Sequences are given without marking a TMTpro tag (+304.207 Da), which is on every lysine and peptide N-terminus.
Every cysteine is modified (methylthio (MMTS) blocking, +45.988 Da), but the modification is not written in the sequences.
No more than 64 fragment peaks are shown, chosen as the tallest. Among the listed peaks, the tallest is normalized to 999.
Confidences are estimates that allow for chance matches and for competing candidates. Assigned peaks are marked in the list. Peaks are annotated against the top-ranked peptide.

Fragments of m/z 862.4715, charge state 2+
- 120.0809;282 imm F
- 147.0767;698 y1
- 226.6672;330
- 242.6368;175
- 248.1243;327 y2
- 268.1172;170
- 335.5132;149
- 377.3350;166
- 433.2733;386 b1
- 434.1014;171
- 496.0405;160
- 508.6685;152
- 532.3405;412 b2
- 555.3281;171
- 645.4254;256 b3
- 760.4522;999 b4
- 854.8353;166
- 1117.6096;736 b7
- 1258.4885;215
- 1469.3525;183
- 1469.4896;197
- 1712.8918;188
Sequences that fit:
#1 QVLDLEDLVFTQ: 99%
Mods: only the fixed ones; Formula: C72[13C]7H127N15[15N]2O25; Backbone bonds with an ion: 7 of 11; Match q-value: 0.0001; From protein: U5 small nuclear ribonucleoprotein 200 kDa helicase (SNRNP200, O75643); Position in protein: 407-418; Protein's organism: Homo sapiens; Observed mass: 1722.928 Da; Specificity: one end was not made by the enzyme; Order taken from the database: L5-D7, L8-F10

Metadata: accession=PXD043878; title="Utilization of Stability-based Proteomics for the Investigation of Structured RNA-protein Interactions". The biological material was derived from Homo sapiens. The proteins were cleaved with trypsin. The fragmentation method was HCD, and the measurements were made on Orbitrap Exploris 480.